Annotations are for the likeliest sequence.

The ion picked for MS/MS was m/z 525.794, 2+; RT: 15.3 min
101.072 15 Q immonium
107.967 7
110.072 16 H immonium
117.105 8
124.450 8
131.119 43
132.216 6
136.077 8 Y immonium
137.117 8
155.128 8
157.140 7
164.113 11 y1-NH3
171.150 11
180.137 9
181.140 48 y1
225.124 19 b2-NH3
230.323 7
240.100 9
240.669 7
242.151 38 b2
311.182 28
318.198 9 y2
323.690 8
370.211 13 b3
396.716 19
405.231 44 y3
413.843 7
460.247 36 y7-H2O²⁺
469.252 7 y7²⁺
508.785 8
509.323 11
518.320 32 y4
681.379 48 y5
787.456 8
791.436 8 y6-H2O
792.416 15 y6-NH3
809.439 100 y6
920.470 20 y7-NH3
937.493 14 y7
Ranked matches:
  IQQYISHR(+6): 0.99
Modifications: a heavy SILAC label on R8; Matched intensity: 69%; Protein's organism: Homo sapiens; Measured neutral mass: 1049.573 Da; Order not fixed by the main ion series: none

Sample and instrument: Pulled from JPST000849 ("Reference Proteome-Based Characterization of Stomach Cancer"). Material from Homo sapiens was analysed. Sample conditions: strain: SNU-16; material: cells; health: stomach cancer; fraction: fraction 6. The protein sample was treated with trypsin for digestion. Tandem mass spectra were obtained on Q Exactive by means of HCD fragmentation.